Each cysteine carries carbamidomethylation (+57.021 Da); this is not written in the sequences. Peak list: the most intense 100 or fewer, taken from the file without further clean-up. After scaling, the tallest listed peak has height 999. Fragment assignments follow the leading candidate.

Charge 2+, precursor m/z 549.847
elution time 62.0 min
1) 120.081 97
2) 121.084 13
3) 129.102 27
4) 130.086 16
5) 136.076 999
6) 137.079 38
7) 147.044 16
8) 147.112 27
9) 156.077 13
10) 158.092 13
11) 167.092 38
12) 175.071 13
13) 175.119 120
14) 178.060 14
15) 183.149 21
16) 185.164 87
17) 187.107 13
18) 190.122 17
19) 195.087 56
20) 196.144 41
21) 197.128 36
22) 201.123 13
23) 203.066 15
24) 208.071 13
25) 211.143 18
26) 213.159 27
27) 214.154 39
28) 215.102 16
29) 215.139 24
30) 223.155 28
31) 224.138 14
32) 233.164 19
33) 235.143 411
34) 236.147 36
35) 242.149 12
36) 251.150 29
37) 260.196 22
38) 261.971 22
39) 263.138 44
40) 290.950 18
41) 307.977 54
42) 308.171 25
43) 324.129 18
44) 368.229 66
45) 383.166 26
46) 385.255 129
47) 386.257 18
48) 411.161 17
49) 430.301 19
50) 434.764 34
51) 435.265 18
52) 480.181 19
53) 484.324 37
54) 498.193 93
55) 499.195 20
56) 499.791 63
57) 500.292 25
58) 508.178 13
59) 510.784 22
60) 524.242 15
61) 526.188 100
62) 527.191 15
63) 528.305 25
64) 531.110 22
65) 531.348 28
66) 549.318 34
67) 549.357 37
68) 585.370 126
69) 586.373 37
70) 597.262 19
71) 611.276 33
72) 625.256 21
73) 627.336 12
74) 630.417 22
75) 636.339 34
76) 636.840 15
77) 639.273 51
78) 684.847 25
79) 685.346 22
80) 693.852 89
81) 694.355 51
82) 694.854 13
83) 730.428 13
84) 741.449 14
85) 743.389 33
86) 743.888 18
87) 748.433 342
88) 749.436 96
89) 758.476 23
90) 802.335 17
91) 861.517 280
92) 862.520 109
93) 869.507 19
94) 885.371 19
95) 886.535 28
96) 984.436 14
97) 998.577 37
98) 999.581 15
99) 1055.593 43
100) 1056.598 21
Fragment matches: 147.112 y1 +K, 260.196 y2 +L, 430.301 y4 +GI, 531.348 y5 +T, 630.417 y6 +V, 758.476 y7 +Q, 886.535 y8 +Q, 213.159 b2 +IV, 129.102 y1-H2O, 130.086 y1-NH3, 741.449 y7-NH3, 869.507 y8-NH3, 434.764 y8-H2O++, 185.164 a2, 435.265 y8-H2O++ M+1
Top hit: IVQQVTGILK 0.90
Formula: C50H91N13O14
Calculated monoisotopic mass: 1097.6808 Da
Bonds covered: 7 of 9
Species: Homo sapiens
Observed mass: 1097.679 Da
Residues whose order the peaks leave open: I1-V2, G7-I8
Looks chimeric with: YVDSEGHLYTVPIR, charge 3, m/z 550.28; its peaks: 175.119 y1, 263.138 b2, 385.255 y3, 484.324 y4, 585.370 y5, 748.433 y6, 861.517 y7, 998.577 y8, 1055.593 y9

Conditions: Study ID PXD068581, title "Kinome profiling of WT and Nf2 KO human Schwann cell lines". The sample is from Homo sapiens. The sample: strain: hTERT ipn02.3 2lambda Schwann cell line; material: cultured Schwann cells; genotype: NF2 knockout; clone: NF2 knockout clone 3; medium: DMEM with 10% fetal bovine serum; extract: multiplexed kinase inhibitor bead (MIB) enrichment. The sample was digested using trypsin. Mass spectrometer Q Exactive HF, fragmentation HCD.